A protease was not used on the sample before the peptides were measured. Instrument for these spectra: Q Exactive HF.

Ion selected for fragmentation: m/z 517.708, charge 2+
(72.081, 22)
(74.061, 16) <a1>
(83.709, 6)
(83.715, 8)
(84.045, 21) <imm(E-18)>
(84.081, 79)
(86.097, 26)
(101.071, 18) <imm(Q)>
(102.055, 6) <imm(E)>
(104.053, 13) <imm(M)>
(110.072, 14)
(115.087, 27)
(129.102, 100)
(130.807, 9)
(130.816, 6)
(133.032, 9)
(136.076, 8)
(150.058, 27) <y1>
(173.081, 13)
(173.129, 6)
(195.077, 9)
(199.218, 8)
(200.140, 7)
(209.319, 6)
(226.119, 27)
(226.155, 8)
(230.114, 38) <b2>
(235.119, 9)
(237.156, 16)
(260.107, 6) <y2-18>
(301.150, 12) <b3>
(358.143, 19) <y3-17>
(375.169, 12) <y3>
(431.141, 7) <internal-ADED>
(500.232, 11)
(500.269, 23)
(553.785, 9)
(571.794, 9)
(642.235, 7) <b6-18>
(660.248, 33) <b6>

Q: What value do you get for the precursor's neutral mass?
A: 1033.401 Da, calculated as (m/z − 1.00728) × 2.

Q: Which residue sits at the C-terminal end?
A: M, that is, methionine.

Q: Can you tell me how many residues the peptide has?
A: Residue count: 9.

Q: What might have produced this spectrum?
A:
1. TQADEDPQM (confidence 99%)

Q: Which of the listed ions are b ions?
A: b2, b3 and b6.

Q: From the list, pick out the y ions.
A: y1 and y3.

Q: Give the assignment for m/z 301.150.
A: For m/z 301.150, the assignment is b3: the first 3 residues (TQA), charge 1+.

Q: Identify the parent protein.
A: Histone acetyltransferase KAT6A (KAT6A, Q92794), residues 1460 to 1468.